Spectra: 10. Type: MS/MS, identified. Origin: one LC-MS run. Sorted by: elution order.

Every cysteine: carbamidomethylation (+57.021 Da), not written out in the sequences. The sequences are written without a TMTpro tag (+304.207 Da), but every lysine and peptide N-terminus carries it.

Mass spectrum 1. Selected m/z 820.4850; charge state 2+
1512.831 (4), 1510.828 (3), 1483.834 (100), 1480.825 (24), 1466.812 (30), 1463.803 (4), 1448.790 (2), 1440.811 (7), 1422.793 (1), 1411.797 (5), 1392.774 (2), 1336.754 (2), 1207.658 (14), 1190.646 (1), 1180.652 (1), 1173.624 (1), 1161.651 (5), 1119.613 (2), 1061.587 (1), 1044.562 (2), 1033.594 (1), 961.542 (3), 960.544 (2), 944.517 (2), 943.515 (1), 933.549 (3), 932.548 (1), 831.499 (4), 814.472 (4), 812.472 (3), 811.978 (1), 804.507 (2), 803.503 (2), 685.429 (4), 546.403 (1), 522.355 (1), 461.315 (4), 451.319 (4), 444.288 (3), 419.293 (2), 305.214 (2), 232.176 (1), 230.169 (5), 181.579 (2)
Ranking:
* RLQEETGAK: 90%
PTMs: only the fixed ones | Precursor error: +0.3 ppm
Fragment assignments:
ion	m/z
cleaved tag	305.214
y1	451.319
b1	461.315
y2	522.355
a2	546.403
b3-NH3	685.429
a4	803.503
p-NH3++	811.978
b4-NH3	814.472
b4	831.499
a5	932.548
b5-NH3	943.515
b5	960.544
a6	1033.594
b6-NH3	1044.562
b6	1061.587
y8-H2O	1161.651

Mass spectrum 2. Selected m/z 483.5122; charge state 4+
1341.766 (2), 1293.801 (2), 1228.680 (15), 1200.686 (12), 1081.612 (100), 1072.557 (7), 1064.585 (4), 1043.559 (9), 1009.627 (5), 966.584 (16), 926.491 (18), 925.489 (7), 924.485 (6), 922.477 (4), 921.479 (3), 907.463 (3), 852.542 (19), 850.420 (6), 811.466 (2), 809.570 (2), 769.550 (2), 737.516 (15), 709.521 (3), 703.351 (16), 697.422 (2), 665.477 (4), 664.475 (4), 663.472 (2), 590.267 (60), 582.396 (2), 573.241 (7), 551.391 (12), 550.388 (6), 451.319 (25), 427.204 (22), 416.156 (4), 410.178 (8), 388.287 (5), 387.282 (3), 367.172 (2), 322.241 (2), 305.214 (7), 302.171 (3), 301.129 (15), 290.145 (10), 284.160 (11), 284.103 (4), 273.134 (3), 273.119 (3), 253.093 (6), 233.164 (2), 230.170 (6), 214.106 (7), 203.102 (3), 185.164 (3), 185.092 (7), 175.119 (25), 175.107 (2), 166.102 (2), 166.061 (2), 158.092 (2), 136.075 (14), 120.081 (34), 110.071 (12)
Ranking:
* KDNDFIYHDR: 99%
PTMs: only the fixed ones | Precursor error: +0.1 ppm
Fragment assignments:
ion	m/z
imm H	110.071
imm F	120.081
imm Y	136.075
y1-NH3	158.092
y1	175.119
y3++	214.106
internal-HD	253.093
y2-NH3	273.119
internal-YH-CO	273.134
y2	290.145
internal-YH	301.129
cleaved tag	305.214
y3-NH3	410.178
internal-YHD	416.156
y3	427.204
y4-NH3	573.241
y4	590.267
y5	703.351
a1	709.521
b1	737.516
y6	850.420
b2	852.542
b3	966.584
b4-NH3	1064.585
b4	1081.612
a5	1200.686
b5	1228.680
b6	1341.766

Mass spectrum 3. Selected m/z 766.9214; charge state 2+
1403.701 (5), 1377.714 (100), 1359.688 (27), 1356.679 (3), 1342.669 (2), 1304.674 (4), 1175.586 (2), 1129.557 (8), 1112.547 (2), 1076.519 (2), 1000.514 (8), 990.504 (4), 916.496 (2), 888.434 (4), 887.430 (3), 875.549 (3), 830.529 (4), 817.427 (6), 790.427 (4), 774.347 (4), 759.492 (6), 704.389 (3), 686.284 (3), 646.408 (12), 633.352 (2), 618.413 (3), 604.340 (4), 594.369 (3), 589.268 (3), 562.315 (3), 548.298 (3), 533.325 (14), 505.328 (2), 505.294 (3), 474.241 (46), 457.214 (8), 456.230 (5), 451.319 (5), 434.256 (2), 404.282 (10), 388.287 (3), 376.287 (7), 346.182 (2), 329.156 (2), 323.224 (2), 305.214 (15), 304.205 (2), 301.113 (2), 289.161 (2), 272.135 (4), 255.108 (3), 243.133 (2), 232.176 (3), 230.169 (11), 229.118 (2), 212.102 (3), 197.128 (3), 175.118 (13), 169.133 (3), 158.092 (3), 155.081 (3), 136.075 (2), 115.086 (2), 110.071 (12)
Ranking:
* VEIIANDQGNR: 99%
PTMs: only the fixed ones | Precursor error: +0.2 ppm
Fragment assignments:
ion	m/z
y1-NH3	158.092
y1	175.118
y2-NH3	272.135
y2	289.161
internal-AND	301.113
cleaved tag	305.214
y3-NH3	329.156
y3	346.182
a1	376.287
b1	404.282
y4-H2O	456.230
y4-NH3	457.214
y4	474.241
a2	505.328
b2	533.325
y5	589.268
a3	618.413
b3	646.408
y6-NH3	686.284
b4	759.492
y7	774.347
b5	830.529
y8	887.430
y9	1000.514
y10	1129.557

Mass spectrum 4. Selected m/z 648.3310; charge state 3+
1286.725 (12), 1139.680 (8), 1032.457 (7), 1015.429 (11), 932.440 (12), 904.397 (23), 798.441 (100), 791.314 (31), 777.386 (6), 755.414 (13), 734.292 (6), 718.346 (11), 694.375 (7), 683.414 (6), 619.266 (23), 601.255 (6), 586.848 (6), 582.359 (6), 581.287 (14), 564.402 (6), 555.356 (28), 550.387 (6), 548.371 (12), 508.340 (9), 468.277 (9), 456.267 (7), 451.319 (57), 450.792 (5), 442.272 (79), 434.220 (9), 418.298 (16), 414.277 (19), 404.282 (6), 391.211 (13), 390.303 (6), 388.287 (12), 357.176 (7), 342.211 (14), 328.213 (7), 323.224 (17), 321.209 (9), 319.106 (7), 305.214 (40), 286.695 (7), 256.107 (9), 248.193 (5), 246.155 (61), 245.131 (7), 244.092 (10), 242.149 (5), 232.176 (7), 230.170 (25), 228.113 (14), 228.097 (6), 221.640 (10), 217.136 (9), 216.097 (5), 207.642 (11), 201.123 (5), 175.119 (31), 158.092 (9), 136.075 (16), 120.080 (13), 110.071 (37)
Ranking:
* HLQDLQLGDEEDAR: 99%
PTMs: only the fixed ones | Precursor error: -0.3 ppm
Fragment assignments:
ion	m/z
imm H	110.071
y1-NH3	158.092
y1	175.119
internal-QD-CO	216.097
b1++	221.640
internal-LQ	242.149
internal-QD	244.092
y2	246.155
cleaved tag	305.214
b3++	342.211
internal-LQD	357.176
b4-NH3++	391.211
a1	414.277
b1	442.272
b5++	456.267
b2	555.356
y5-H2O	601.255
y5	619.266
b3	683.414
y6	734.292
y7	791.314
b4	798.441
y8	904.397
y9-NH3	1015.429
y9	1032.457

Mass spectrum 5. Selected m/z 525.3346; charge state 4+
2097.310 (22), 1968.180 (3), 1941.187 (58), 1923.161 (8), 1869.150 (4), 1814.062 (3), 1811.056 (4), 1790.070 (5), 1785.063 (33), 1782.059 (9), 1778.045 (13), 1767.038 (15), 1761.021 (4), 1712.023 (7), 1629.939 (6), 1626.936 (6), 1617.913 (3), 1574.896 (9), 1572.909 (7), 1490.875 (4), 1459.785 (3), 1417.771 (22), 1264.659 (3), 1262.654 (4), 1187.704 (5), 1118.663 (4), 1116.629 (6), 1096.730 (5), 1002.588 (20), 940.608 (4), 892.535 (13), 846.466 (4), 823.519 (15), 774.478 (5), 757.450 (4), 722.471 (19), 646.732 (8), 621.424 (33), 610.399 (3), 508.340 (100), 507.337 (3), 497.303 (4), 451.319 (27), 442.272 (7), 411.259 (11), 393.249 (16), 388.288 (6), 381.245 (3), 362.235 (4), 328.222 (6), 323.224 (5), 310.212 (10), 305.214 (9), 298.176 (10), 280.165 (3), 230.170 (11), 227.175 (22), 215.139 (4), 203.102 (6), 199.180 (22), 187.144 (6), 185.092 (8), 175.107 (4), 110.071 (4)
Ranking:
* LRAEIDNVKK: 90%
PTMs: only the fixed ones | Precursor error: +0.1 ppm
Fragment assignments:
ion	m/z
cleaved tag	305.214
b3++	323.224
y1	451.319
b4-NH3	757.450
b4	774.478
b6	1002.588
y4	1096.730
b7	1116.629

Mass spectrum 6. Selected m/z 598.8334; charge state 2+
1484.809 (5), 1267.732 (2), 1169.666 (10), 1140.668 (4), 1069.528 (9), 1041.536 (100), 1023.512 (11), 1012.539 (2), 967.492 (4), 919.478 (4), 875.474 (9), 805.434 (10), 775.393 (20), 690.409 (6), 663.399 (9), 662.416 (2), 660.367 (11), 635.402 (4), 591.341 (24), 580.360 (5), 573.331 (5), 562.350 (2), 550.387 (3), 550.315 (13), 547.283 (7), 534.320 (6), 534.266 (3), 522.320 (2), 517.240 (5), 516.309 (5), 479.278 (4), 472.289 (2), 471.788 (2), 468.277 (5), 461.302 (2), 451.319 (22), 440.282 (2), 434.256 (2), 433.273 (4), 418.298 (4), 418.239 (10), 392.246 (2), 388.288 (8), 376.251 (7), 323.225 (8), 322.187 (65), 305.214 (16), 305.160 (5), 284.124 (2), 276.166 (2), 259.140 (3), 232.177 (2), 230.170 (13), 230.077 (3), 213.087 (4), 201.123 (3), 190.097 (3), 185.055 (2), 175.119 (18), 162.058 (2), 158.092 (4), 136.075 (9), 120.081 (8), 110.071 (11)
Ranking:
* SSAIPDFR: 99%
PTMs: only the fixed ones | Precursor error: +0.1 ppm
Fragment assignments:
ion	m/z
imm F	120.081
y1-NH3	158.092
y1	175.119
y2-NH3	305.160
cleaved tag	305.214
y2	322.187
b1	392.246
b2	479.278
y4-NH3	517.240
a3	522.320
y4	534.266
b3	550.315
a4	635.402
b4	663.399
b6	875.474

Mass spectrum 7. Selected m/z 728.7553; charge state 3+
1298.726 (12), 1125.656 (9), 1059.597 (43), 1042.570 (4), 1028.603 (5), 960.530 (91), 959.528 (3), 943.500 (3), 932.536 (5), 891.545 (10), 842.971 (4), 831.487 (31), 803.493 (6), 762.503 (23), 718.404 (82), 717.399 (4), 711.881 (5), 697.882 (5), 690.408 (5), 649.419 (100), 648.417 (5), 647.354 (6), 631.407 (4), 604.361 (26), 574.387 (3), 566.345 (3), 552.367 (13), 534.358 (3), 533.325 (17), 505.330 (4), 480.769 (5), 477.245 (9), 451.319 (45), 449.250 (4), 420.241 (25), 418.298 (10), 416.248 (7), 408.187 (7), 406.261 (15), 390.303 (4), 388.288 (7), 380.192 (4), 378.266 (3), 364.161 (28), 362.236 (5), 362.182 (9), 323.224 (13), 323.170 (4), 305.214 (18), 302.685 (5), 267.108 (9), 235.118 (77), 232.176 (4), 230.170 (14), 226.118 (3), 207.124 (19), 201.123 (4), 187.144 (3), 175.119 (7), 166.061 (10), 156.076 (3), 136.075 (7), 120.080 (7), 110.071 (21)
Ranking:
* DLANLEVPHELPTK: 99%
PTMs: only the fixed ones | Precursor error: -0.3 ppm
Fragment assignments:
ion	m/z
imm H	110.071
internal-PH-CO	207.124
internal-PH	235.118
internal-HE	267.108
cleaved tag	305.214
internal-HEL-H2O	362.182
internal-PHE	364.161
internal-HEL	380.192
b1	420.241
y1	451.319
internal-PHEL	477.245
a2	505.330
b2	533.325
y2-H2O	534.358
y2	552.367
b3	604.361
y3-H2O	631.407
b9++	647.354
y3	649.419
a4	690.408
b10++	711.881
b4	718.404
y4	762.503
a5	803.493
b5	831.487
y5	891.545
a6	932.536
b6-NH3	943.500
b6	960.530
y6	1028.603
b7-NH3	1042.570
b7	1059.597
y7	1125.656

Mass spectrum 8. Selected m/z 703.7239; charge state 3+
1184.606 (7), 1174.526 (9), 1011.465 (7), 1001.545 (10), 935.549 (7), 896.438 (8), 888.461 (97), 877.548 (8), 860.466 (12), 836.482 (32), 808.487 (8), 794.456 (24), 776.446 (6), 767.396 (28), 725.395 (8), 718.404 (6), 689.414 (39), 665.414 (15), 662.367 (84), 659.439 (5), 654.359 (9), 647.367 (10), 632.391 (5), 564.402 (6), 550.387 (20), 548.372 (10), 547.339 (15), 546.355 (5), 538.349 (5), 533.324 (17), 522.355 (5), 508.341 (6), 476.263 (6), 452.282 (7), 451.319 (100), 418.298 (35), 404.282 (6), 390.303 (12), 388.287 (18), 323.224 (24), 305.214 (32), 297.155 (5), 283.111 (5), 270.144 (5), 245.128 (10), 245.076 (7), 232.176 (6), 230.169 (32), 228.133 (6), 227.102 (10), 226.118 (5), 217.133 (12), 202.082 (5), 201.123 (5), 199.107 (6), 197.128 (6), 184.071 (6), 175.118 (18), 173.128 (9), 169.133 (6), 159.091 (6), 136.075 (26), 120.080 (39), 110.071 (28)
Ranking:
* IEDPEINSIEDVK: 99%
PTMs: only the fixed ones | Precursor error: +0.0 ppm
Fragment assignments:
ion	m/z
internal-SI-CO	173.128
internal-NS-H2O	184.071
internal-PE-CO	199.107
internal-SI	201.123
internal-NS	202.082
internal-PE	227.102
internal-IN	228.133
internal-ED	245.076
cleaved tag	305.214
a1	390.303
b1	418.298
y1	451.319
b2	547.339
y2	550.387
b3	662.367
y3	665.414
y4-H2O	776.446
y4	794.456
a5	860.466
b5	888.461
b6	1001.545
b8-H2O	1184.606

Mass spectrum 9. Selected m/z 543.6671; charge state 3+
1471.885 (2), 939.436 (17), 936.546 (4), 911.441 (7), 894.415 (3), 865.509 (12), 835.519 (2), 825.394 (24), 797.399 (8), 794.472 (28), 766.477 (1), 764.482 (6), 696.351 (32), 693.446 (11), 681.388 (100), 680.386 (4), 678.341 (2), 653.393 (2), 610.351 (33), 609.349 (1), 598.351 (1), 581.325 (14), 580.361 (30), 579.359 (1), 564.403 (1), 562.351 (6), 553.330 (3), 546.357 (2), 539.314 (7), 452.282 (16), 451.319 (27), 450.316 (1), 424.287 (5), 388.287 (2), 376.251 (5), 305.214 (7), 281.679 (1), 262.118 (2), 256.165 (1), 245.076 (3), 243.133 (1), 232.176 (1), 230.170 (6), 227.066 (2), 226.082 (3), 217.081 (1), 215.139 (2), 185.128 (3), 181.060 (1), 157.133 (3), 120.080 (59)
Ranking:
* AYAALAALEK: 99%
PTMs: only the fixed ones | Precursor error: +0.0 ppm
Fragment assignments:
ion	m/z
internal-AL-CO	157.133
internal-AL	185.128
internal-LE-CO	215.139
internal-LE	243.133
internal-AAL	256.165
y2-H2O++	281.679
cleaved tag	305.214
b1	376.251
y1	451.319
b2	539.314
y2-H2O	562.351
y2	580.361
b3	610.351
a4	653.393
b4	681.388
y3	693.446
y4	764.482
a5	766.477
b5	794.472
y5	835.519
b6	865.509
b7	936.546

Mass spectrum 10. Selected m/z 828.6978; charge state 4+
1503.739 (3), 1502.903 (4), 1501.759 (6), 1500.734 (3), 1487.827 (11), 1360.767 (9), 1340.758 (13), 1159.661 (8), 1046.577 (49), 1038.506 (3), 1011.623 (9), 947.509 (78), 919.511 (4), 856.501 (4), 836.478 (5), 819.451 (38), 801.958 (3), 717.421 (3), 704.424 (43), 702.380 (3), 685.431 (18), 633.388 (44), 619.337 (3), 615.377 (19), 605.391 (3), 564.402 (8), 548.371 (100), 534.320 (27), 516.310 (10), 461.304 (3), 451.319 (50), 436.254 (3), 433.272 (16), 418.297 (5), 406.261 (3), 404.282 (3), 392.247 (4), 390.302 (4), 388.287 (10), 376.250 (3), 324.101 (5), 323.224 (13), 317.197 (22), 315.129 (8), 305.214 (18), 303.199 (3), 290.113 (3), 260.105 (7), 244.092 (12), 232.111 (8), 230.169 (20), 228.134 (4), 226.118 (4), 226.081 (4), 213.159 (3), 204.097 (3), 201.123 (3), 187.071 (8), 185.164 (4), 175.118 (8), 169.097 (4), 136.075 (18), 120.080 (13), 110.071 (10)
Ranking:
* QTVADQVLVGSYCVFSNQGGLVHPK: 99%
PTMs: only the fixed ones | Precursor error: -0.3 ppm
Fragment assignments:
ion	m/z
imm H	110.071
imm F	120.080
imm Y	136.075
internal-VL-CO	185.164
internal-AD	187.071
internal-TV	201.123
internal-VL	213.159
internal-QV	228.134
internal-CV-CO	232.111
internal-DQ	244.092
internal-CV	260.105
cleaved tag	305.214
internal-ADQ	315.129
internal-YC	324.101
b1	433.272
y1	451.319
b2-H2O	516.310
b2	534.320
y2	548.371
a3	605.391
b3-H2O	615.377
b3	633.388
y3	685.431
b4	704.424
b5	819.451
a6	919.511
b6	947.509
y7	1011.623
b7	1046.577
b8	1159.661
y10	1340.758
y11	1487.827

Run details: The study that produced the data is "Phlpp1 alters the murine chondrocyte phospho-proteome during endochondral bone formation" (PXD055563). Source organism: Mus musculus. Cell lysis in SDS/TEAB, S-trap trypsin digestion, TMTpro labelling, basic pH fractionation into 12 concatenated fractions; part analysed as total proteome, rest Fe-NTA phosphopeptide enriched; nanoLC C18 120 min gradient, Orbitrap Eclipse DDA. Sample details: material: chondrocytes; extract: total protein (unenriched); fraction: 02. The digest was prepared with trypsin.